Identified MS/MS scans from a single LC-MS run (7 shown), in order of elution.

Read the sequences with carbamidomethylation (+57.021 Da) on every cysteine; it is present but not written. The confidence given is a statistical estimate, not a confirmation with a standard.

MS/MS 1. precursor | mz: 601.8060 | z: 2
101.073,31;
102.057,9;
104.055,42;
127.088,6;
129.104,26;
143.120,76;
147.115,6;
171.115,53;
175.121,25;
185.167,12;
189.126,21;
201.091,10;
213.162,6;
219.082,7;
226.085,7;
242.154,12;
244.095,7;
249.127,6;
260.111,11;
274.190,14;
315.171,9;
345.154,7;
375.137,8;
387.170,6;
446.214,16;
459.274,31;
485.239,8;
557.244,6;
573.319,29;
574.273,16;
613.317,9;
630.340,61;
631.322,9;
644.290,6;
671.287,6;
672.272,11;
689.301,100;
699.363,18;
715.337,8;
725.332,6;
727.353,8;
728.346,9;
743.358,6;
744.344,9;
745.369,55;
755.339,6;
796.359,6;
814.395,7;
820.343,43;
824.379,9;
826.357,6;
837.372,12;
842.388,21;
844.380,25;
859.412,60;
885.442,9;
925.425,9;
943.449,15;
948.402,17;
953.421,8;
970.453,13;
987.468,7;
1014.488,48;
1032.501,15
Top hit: AVAEQKEEEVA - 0.90
Elemental formula: C50H83N13O21 | Neutral mass: 1201.597 Da | Order not shown by the fragments: A1-V2, E4-E8, V10-A11
Fragment matches: 101.073: imm Q | 102.057: imm E | 143.120: a2 | 171.115: b2 | 189.126: y2 | 242.154: b3 | 885.442: b8 | 943.449: y8-H2O | 1014.488: b9 | 1032.501: y9
Probably co-isolated: KGEMQDMQNNGNGQVR, 3+, precursor 602.61. Ions: 175.121: y1 | 274.190: y2 | 315.171: b3 | 446.214: b4 | 459.274: y4 | 573.319: y5 | 574.273: b5 | 630.340: y6 | 689.301: b6 | 820.343: b7 | 948.402: b8

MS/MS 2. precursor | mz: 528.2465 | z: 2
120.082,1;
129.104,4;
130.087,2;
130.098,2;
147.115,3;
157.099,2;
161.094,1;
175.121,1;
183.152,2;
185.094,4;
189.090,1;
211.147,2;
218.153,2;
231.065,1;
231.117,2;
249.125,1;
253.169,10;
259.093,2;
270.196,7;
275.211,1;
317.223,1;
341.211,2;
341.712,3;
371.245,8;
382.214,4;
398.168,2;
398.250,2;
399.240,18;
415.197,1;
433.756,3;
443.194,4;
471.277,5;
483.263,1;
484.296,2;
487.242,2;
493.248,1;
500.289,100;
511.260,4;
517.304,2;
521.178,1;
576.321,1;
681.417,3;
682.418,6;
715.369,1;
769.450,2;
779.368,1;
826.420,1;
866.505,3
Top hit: EFDM(ox)AEVAK - 0.90
Elemental formula: C45H70N10O17S | Neutral mass: 1054.478 Da | Order not shown by the fragments: E1-F2, D3-M4, A5-E6
Fragment matches: 120.082: imm F | 129.104: y1-H2O | 130.087: y1-NH3 | 147.115: y1 | 218.153: y2 | 249.125: a2 | 317.223: y3 | 517.304: y5 | 521.178: b4-H2O | 715.369: y7-CH4SO | 779.368: y7

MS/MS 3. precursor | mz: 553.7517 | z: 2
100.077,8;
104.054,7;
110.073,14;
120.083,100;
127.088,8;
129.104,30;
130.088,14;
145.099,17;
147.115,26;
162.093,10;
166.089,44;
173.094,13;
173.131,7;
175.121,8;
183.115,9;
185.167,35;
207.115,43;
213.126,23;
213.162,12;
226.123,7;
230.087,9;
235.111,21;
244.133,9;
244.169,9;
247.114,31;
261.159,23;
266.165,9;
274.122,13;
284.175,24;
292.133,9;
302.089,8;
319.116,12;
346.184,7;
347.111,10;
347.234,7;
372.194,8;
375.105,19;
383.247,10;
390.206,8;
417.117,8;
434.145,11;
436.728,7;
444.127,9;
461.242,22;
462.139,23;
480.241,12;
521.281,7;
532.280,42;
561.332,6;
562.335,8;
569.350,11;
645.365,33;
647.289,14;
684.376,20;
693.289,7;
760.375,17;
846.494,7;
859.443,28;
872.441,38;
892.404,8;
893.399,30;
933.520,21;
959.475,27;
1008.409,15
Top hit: NCLEEAENK - 0.90
Elemental formula: C43H71N13O19S | Neutral mass: 1105.489 Da | Order not shown by the fragments: N1-E5
Fragment matches: 130.088: y1-NH3 | 147.115: y1 | 244.133: y2-NH3 | 261.159: y2 | 372.194: y3-H2O | 390.206: y3 | 461.242: y4

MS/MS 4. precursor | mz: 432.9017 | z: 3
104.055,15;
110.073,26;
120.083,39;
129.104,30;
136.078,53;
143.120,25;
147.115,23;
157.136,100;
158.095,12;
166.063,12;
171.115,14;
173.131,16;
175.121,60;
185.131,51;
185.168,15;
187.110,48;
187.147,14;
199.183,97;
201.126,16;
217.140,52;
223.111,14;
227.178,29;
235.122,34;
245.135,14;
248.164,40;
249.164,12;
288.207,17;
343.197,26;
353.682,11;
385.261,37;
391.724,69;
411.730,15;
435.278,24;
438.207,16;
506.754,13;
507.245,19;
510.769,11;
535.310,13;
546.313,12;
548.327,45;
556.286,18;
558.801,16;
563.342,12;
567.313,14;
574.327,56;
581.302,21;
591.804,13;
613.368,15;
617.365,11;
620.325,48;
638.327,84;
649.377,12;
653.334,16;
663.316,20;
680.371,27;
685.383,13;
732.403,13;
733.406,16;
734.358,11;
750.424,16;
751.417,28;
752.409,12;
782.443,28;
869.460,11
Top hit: YLRDDAQFIR - 0.99
Elemental formula: C58H89N17O17 | Neutral mass: 1295.683 Da | Order not shown by the fragments: R3-D5
Fragment matches: 120.083: imm F | 136.078: imm Y | 158.095: y1-NH3 | 175.121: y1 | 249.164: a2 | 288.207: y2 | 435.278: y3 | 510.769: y8++ | 546.313: y4-NH3 | 558.801: y9-NH3++ | 563.342: y4 | 567.313: y9++ | 663.316: b5 | 734.358: b6
Probably co-isolated: LAVDDPHYPIR, 3+, precursor 432.56. Ions: 185.131: b2 | 385.261: y3 | 548.327: y4 | 685.383: y5 | 782.443: y6

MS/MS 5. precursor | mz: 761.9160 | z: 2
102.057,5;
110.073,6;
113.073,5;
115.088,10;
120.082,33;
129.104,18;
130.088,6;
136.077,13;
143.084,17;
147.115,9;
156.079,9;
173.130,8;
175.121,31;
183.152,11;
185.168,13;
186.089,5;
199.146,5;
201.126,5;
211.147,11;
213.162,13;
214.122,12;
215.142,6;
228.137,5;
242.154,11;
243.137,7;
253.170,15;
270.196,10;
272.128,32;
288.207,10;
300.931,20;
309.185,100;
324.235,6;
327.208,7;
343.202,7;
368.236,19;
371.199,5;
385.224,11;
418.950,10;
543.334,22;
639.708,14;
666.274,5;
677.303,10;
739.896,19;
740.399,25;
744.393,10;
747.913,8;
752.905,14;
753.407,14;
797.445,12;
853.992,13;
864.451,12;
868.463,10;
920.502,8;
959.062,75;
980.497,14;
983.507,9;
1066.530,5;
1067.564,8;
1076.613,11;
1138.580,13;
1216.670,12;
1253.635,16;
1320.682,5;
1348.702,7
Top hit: IRDAFTFEGTPIR - 0.99
Elemental formula: C69H107N19O20 | Neutral mass: 1521.817 Da | Order not shown by the fragments: I1-R2, T6-E8, G9-P11
Fragment matches: 102.057: imm E | 120.082: imm F | 175.121: y1 | 253.170: b2-NH3 | 270.196: b2 | 288.207: y2 | 368.236: y3-NH3 | 385.224: b3 | 543.334: y5 | 752.905: precursor-H2O++ | 753.407: precursor-NH3++ | 920.502: y8 | 980.497: b8 | 1067.564: y9 | 1253.635: y11 | 1348.702: b12

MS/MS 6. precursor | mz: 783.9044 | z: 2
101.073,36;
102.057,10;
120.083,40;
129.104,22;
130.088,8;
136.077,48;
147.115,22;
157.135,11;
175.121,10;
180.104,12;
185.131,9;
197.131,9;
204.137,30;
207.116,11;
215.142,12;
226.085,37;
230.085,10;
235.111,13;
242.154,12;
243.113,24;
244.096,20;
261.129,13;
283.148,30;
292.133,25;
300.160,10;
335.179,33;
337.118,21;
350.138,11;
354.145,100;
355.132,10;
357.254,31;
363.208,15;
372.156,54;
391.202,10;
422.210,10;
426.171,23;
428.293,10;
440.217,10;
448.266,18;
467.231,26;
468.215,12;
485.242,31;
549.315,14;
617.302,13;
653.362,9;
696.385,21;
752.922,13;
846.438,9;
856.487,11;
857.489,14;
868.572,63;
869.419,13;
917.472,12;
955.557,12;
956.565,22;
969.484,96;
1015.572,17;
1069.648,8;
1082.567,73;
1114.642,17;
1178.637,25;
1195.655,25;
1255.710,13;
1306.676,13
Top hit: ENQLLTGDFTLMGK - 0.99
Elemental formula: C68H111N17O23S | Neutral mass: 1565.794 Da | Order not shown by the fragments: E1-N2, T6-D8
Fragment matches: 101.073: imm Q | 102.057: a1 | 120.083: imm F | 129.104: y1-H2O | 130.088: y1-NH3 | 147.115: y1 | 197.131: internal-LT-H2O | 204.137: y2 | 215.142: internal-LT | 226.085: b2-H2O | 242.154: internal-QL | 243.113: internal-NQ | 244.096: b2 | 335.179: y3 | 354.145: b3-H2O | 355.132: b3-NH3 | 372.156: b3 | 448.266: y4 | 467.231: b4-H2O | 468.215: b4-NH3 | 485.242: b4 | 549.315: y5 | 696.385: y6 | 969.484: y9 | 1082.567: y10 | 1178.637: y11-NH3 | 1195.655: y11 | 1306.676: y12-NH3
Probably co-isolated: FYDALVEAEVAPLK, 2+, precursor 782.93. Ions: 357.254: y3 | 426.171: b3 | 428.293: y4 | 856.487: y8 | 955.557: y9

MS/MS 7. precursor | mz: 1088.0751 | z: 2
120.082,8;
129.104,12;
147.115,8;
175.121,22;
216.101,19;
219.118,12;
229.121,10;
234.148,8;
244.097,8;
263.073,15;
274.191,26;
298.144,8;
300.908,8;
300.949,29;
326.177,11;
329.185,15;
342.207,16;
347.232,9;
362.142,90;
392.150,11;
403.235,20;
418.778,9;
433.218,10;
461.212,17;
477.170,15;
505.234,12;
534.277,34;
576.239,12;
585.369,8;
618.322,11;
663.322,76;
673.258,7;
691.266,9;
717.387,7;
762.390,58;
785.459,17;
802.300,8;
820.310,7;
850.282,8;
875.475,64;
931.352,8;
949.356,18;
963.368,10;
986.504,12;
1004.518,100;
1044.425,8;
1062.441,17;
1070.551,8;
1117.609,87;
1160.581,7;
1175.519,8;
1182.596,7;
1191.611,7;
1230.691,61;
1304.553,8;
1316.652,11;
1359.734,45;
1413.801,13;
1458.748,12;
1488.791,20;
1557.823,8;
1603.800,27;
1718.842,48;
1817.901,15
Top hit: EFDLLVYLMEHPNQVLSK - 0.90
Elemental formula: C100H155N23O29S | Neutral mass: 2174.136 Da | Order not shown by the fragments: E1-D3, Y7-L8, M9-H11, P12-V15
Fragment matches: 120.082: imm F | 129.104: y1-H2O | 147.115: y1 | 234.148: y2 | 347.232: y3 | 392.150: b3 | 505.234: b4 | 618.322: b5 | 717.387: b6 | 785.459: y7 | 1182.596: y10 | 1458.748: y12 | 1557.823: y13

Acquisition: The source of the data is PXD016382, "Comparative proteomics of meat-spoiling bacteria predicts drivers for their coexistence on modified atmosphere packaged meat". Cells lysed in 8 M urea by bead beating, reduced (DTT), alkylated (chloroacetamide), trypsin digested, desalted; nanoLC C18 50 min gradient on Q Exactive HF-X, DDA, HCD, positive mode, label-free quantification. Sample conditions: material: bacterial cells; medium: meat simulation medium; time: exponential growth phase. Cleaved with trypsin. Mass spectrometer: Q Exactive HF-X. Fragmentation method: HCD.